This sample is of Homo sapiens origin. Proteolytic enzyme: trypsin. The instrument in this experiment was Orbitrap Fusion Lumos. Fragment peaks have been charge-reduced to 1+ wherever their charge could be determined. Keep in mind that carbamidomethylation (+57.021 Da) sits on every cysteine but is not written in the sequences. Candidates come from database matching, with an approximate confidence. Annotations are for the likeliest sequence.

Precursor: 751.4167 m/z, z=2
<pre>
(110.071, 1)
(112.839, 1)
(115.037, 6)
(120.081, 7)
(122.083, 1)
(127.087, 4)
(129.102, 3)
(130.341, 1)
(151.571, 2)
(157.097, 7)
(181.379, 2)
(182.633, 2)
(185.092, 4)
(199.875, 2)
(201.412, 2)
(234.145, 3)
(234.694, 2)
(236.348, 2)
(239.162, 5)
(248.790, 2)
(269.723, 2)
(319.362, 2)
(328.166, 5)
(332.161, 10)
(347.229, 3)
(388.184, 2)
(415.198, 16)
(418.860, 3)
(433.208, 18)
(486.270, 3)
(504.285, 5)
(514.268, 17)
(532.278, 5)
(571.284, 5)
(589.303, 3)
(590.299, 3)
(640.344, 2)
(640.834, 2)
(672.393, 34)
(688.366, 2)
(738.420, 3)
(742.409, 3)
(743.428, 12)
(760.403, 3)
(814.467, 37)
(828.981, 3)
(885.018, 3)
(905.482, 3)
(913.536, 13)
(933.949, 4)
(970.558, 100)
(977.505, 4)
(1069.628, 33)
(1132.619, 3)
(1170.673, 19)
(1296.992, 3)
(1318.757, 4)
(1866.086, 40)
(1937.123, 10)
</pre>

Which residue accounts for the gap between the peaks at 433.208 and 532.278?
Observed difference: 99.070. Matching residue: valine (V). Residue mass: 99.068.

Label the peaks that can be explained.
970.558 is y10, 814.467 is y8, 672.393 is y6, 1069.628 is y11, 1170.673 is y12, 433.208 is b4, 514.268 is b5-H2O, 415.198 is b4-H2O, 913.536 is y9, 743.428 is y7, 332.161 is b3, 120.081 is immonium F, 157.097 is a2, 532.278 is b5, 571.284 is b6-H2O, 504.285 is a5, 185.092 is b2, 234.145 is y2, 347.229 is y3, 129.102 is y1-H2O, 742.409 is parent-H2O++, 589.303 is b6, 688.366 is b7

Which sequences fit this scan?
SPFTVGVAAPLDLSK
Conf.: confident, 99%

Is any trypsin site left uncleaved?
None were missed.

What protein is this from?
Filamin-B (FLNB, O75369), residues 932 to 946.

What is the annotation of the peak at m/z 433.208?
At m/z 433.208 the ion is b4, which denotes the first 4 residues (SPFT), charge 1+.